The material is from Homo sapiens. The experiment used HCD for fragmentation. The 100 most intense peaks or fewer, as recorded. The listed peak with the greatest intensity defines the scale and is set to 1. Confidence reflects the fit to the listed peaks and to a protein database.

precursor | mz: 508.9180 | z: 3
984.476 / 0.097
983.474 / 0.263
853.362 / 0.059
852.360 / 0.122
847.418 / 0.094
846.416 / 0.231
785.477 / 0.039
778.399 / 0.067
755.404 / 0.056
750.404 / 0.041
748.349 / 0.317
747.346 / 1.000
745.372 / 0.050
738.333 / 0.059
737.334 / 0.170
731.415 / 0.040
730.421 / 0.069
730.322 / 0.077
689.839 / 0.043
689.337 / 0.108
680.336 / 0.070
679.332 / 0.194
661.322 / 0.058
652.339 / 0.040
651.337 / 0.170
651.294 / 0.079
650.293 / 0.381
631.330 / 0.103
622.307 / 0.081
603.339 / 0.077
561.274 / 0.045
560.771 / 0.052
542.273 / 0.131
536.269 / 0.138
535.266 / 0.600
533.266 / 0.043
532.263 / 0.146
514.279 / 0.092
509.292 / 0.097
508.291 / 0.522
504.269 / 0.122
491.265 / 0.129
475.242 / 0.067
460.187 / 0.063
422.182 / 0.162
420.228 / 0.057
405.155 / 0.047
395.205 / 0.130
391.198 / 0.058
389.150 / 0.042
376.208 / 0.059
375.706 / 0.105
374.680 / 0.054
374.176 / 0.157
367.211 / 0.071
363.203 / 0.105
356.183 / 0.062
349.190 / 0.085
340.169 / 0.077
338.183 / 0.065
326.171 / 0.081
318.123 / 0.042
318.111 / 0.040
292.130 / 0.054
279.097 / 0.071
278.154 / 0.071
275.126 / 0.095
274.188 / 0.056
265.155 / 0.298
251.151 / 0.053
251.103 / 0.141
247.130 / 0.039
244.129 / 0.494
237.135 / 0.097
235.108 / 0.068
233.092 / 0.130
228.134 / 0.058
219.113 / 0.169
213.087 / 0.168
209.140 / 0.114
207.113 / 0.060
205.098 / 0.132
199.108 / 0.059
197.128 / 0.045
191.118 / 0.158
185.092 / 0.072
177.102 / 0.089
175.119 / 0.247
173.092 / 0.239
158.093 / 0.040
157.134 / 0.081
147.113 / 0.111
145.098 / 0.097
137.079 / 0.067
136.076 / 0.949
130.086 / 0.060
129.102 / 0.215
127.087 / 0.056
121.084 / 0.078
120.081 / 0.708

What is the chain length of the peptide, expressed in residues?
13 residues in total.

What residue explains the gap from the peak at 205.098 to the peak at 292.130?
That is a gap of 87.032, so it matches serine (S) (residue mass 87.032).

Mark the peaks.
120.08 = imm(F); 121.08 = imm(F) M+1; 158.09 = y1-NH3; 175.12 = y1; 177.10 = a2; 185.09 = PD-CO internal; 197.13 = VP internal; 205.10 = b2; 209.14 = HV-CO internal; 213.09 = PD internal; 237.14 = HV internal; 247.13 = HH-CO internal; 251.15 = LH internal; 275.13 = HH internal; 292.13 = b3; 318.12 = y2-NH3; 326.17 = PDL internal; 338.18 = SLH internal; 340.17 = b6(2+); 374.18 = y6(2+); 374.68 = y6(2+) M+1; 395.21 = GSLH internal; 405.16 = y3-NH3; 422.18 = y3; 475.24 = SLHH internal; 514.28 = a5; 535.27 = y4; 536.27 = y4 M+1; 542.27 = b5; 560.77 = y9(2+); 561.27 = y9(2+) M+1; 650.29 = y5; 651.29 = y5 M+1; 651.34 = a6; 652.34 = a6 M+1; 661.32 = b6-H2O; 679.33 = b6; 680.34 = b6 M+1; 689.34 = y12(2+); 689.84 = y12(2+) M+1; 730.32 = y6-NH3; 747.35 = y6; 748.35 = y6 M+1; 750.40 = a7; 778.40 = b7; 846.42 = y7; 847.42 = y7 M+1; 983.47 = y8; 984.48 = y8 M+1

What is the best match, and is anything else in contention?
FGSLHHVPDLSC[Carbamidomethyl]R (confidence 99%)